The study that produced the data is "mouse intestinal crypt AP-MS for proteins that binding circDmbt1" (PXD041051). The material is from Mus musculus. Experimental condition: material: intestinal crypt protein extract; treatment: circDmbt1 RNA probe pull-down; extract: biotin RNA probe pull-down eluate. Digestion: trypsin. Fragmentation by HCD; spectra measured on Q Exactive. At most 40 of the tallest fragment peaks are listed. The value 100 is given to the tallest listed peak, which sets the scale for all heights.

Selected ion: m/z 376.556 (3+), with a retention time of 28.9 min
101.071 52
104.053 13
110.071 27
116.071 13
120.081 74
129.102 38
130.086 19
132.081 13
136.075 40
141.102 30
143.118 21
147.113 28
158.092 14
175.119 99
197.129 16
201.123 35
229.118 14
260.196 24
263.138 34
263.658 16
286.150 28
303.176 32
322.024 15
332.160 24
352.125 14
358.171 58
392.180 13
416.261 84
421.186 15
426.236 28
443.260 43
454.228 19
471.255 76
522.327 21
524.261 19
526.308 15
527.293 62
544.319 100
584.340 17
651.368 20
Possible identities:
1. KGD(+57.02)IIQLQR 0.25
2. (+57.02)-KGDIIQLQR 0.25
The doubt is over which residue is modified.
Precursor neutral mass: 1126.646 Da
Assignments under the best match: 101.071 imm Q, 158.092 y1-NH3, 175.119 y1, 286.150 y2-NH3, 303.176 y2, 358.171 b3, 416.261 y3, 443.260 a4, 454.228 b4-NH3, 471.255 b4, 526.308 y4-H2O, 527.293 y4-NH3, 544.319 y4, 584.340 b5